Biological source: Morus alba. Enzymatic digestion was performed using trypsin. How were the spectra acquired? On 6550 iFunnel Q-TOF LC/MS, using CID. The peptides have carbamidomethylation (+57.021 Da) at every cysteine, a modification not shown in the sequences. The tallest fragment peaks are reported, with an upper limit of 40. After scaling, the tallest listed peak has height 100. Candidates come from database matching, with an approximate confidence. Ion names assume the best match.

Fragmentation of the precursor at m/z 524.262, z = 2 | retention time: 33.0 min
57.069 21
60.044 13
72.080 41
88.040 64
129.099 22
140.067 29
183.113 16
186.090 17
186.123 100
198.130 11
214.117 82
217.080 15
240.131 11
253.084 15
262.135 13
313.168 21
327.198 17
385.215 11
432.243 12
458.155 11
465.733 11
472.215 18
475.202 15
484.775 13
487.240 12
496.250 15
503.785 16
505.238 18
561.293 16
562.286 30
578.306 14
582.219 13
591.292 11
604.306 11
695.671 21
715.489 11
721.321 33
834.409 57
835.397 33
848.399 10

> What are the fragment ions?
262.135: y2 +DK | 432.243: y4 +AV | 561.293: y5 +E | 721.321: y6 +C | 834.409: y7 +L | 214.117: b2 +NV | 327.198: b3 +L | 487.240: b4 +C | 186.123: a2 | 72.080: imm V | 88.040: imm D

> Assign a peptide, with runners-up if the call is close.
{"NVLCEAVDK": 0.99}

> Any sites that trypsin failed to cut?
No, none.

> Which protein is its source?
Universal stress protein A-like protein (L484_001248, W9SMU1, Morus notabilis), residues 107 to 115.

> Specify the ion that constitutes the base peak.
m/z 186.123 = a2; the first 2 residues (NV), charge 1+, minus CO.